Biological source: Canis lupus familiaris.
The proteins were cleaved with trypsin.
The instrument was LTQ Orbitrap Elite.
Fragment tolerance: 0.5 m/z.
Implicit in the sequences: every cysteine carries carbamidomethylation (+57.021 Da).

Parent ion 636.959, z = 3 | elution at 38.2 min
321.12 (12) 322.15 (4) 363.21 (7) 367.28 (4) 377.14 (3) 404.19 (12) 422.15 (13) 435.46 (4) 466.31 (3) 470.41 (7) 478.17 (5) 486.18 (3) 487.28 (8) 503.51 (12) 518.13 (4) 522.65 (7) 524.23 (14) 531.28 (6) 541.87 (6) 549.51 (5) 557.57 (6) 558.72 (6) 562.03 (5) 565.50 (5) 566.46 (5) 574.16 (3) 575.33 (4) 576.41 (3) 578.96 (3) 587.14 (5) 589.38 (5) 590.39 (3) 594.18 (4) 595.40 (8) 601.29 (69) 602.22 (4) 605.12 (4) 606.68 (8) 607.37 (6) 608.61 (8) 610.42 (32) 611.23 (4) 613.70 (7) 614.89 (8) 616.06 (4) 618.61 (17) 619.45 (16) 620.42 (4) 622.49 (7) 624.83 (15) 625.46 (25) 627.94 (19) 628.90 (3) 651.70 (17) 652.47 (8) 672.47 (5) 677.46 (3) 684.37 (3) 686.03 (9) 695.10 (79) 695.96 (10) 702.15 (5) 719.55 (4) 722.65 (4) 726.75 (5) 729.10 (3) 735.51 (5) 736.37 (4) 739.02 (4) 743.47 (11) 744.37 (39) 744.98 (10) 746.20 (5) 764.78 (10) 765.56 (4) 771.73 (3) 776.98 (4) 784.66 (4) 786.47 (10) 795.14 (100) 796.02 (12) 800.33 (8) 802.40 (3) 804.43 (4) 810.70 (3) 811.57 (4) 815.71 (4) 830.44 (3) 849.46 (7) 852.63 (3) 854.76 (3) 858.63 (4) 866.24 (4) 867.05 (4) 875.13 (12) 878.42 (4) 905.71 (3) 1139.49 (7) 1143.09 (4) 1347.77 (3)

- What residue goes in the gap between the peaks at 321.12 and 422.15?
  Measured gap 101.03 versus residue mass 101.05: a match to threonine (T).

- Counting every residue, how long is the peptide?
  The peptide has 16 residues.

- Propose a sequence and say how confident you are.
  CCTVSTSQELHKDTSR (confident)

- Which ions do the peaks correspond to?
  363.21 y3; 743.47 y6; 601.29 y10^2; 651.70 y11^2; 695.10 y12^2; 744.37 y13^2; 795.14 y14^2; 875.13 y15^2; 321.12 b2; 422.15 b3; 686.03 y12-18^2; 404.19 b3-18; 764.78 b13-18^2

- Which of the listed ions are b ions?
  b2 and b3.

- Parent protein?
  Folate receptor-like domain-containing protein (LOC476816, A0A8C0MV58), residues 67 to 82; it is shared, with other genes numbering 6.